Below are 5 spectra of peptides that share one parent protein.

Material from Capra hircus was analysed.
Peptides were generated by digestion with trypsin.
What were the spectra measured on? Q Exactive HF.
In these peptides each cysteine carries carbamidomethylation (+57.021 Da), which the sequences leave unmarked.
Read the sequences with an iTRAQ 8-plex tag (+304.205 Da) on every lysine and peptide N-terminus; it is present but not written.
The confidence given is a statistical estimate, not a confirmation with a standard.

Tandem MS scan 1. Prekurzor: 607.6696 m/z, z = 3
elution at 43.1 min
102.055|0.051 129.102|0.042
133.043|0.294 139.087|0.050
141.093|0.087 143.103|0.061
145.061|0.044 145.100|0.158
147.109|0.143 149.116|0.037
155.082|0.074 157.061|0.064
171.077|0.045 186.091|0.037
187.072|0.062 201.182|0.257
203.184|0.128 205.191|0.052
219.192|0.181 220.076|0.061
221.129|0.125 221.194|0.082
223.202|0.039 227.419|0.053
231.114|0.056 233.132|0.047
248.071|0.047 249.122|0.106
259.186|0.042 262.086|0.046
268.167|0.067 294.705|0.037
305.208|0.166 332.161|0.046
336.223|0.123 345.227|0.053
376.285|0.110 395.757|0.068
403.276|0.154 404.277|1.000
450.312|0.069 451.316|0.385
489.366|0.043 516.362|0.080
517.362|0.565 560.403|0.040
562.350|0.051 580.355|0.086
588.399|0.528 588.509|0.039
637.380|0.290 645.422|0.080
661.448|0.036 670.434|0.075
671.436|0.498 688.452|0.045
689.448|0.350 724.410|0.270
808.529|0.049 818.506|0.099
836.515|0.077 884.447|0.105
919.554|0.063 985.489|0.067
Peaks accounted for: 451.316 y1 +K; 580.355 y2 +E; 637.380 y3 +G; 724.410 y4 +S; 884.447 y5 +C; 985.489 y6 +T; 404.277 b1 +V; 517.362 b2 +I; 588.399 b3 +A; 689.448 b4 +T; 836.515 b5 +F; 562.350 y2-H2O; 671.436 b4-H2O; 818.506 b5-H2O; 919.554 b6-H2O; 376.285 a1; 489.366 a2; 560.403 a3; 661.448 a4; 145.061 int(SG); 187.072 int(GE); 220.076 int(CS-CO); 221.129 int(TF-CO); 231.114 int(TF-H2O); 248.071 int(CS); 249.122 int(TF); 262.086 int(TC); 102.055 imm. E; 133.043 imm. C(cam); 305.208 whole tag
ID: VIATFTCSGEK (high, 99%)

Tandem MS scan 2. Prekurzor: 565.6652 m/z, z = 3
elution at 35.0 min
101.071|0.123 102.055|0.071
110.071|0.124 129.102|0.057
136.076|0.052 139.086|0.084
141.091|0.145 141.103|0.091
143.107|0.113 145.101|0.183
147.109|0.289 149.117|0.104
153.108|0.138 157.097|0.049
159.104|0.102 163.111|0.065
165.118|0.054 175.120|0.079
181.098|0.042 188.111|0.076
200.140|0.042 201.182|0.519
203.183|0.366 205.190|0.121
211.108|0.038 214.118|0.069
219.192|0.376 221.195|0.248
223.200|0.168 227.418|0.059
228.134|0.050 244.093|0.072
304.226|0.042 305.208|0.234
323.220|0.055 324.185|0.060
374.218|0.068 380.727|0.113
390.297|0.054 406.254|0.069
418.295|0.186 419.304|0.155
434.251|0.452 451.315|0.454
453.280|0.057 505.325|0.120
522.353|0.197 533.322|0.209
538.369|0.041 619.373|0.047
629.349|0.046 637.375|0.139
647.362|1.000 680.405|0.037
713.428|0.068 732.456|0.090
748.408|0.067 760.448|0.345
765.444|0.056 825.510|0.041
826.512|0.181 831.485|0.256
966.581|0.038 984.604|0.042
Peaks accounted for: 451.315 y1 +K; 522.353 y2 +A; 637.375 y3 +D; 765.444 y4 +Q; 434.251 b1 +E; 533.322 b2 +V; 647.362 b3 +N; 760.448 b4 +L; 831.485 b5 +A; 748.408 y4-NH3; 374.218 y4-H2O²⁺; 629.349 b3-H2O; 406.254 a1; 505.325 a2; 619.373 a3; 732.456 a4; 101.071 imm. Q; 102.055 imm. E
ID: EVNLAVQDAK (high, 99%)

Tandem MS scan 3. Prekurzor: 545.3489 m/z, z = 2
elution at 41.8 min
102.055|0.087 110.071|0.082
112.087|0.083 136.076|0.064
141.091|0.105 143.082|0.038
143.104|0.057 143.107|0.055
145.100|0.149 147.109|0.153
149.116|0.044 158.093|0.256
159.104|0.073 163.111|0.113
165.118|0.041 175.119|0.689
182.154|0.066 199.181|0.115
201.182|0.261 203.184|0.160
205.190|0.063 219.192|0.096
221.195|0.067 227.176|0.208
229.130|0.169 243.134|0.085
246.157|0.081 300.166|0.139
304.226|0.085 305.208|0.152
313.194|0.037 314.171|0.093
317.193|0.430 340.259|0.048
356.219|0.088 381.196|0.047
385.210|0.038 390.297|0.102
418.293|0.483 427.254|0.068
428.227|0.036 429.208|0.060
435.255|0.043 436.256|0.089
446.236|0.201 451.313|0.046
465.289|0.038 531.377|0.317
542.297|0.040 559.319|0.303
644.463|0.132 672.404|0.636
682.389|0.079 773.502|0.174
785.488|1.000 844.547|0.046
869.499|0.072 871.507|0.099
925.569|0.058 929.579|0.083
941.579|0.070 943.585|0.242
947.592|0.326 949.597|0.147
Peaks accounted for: 175.119 y1 +R; 246.157 y2 +A; 317.193 y3 +A; 446.236 y4 +E; 559.319 y5 +L; 672.404 y6 +L; 418.293 b1 +I; 531.377 b2 +L; 644.463 b3 +L; 773.502 b4 +E; 844.547 b5 +A; 158.093 y1-NH3; 229.130 y2-NH3; 300.166 y3-NH3; 428.227 y4-H2O; 429.208 y4-NH3; 542.297 y5-NH3; 390.297 a1; 143.082 int(AA); 199.181 int(LL-CO); 227.176 int(LL); 243.134 int(LE); 314.171 int(LEA); 356.219 int(LLE); 385.210 int(LEAA); 427.254 int(LLEA); 102.055 imm. E; 112.087 imm. R-NH3
ID: ILLEAAR (high, 99%)

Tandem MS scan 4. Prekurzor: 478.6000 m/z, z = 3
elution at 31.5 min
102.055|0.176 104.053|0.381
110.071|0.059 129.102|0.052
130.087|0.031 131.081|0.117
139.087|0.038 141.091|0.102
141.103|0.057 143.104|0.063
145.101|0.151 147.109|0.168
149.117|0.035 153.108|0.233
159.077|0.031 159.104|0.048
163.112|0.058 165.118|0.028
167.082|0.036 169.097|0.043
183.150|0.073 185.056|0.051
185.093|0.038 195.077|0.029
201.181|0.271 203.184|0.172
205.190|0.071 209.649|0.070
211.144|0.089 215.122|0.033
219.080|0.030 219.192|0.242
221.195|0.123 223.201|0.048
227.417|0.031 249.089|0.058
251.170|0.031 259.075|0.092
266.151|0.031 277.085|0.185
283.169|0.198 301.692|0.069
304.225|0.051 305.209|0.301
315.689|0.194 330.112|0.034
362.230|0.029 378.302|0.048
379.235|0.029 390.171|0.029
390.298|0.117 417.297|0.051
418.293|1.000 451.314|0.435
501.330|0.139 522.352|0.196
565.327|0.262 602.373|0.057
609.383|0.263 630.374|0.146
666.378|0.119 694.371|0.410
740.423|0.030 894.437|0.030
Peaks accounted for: 451.314 y1 +K; 522.352 y2 +A; 609.383 y3 +S; 740.423 y4 +M; 418.293 b1 +I; 565.327 b2 +M(ox); 694.371 b3 +E; 501.330 b2-CH4SO; 630.374 b3-CH4SO; 894.437 b5-H2O; 390.298 a1; 666.378 a3; 131.081 int(SA-CO); 159.077 int(SA); 219.080 int(MS); 249.089 int(M(ox)E-CO); 259.075 int(M(ox)E-H2O); 277.085 int(M(ox)E); 102.055 imm. E; 104.053 imm. M; 305.209 whole tag
ID: IM(ox)EMSAK (high, 99%)

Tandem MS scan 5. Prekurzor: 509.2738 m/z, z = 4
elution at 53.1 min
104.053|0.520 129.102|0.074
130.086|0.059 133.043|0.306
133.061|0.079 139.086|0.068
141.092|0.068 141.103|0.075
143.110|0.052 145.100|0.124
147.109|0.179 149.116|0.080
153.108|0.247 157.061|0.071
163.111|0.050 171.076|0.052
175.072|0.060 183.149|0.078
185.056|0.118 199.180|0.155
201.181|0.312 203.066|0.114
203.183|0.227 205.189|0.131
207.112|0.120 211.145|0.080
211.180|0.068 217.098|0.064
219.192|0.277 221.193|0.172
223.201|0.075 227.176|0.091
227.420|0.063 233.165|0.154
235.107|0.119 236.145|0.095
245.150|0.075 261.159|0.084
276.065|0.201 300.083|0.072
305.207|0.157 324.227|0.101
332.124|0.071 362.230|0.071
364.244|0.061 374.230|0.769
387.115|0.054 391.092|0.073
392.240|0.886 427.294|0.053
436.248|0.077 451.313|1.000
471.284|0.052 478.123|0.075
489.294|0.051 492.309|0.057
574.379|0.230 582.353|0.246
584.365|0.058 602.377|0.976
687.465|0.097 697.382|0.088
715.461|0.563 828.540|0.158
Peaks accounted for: 451.313 y1 +K; 582.353 y2 +M; 697.382 y3 +D; 392.240 b1 +S; 489.294 b2 +P; 602.377 b3 +L; 715.461 b4 +I; 828.540 b5 +I; 471.284 b2-H2O; 584.365 b3-H2O; 364.244 a1; 574.379 a3; 687.465 a4; 175.072 int(SD-CO); 183.149 int(PL-CO); 185.056 int(SD-H2O); 203.066 int(SD); 207.112 int(FS-CO); 211.145 int(PL); 233.165 int(IF-CO); 235.107 int(FS); 261.159 int(IF); 276.065 int(DC); 324.227 int(PLI); 391.092 int(DCD); 478.123 int(SDCD); 104.053 imm. M; 133.043 imm. C(cam); 305.207 whole tag
ID: SPLIIFSDCDMK (high, 99%)

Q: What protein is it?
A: 4-trimethylaminobutyraldehyde dehydrogenase (ALDH9A1, A0A8C2QRR7).

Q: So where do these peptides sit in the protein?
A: VIATFTCSGEK (65-75), EVNLAVQDAK (76-85), ILLEAAR (102-108), IMEMSAK (266-272), SPLIIFSDCDMK (285-296).

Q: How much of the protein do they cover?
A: 47/520 residues (9%).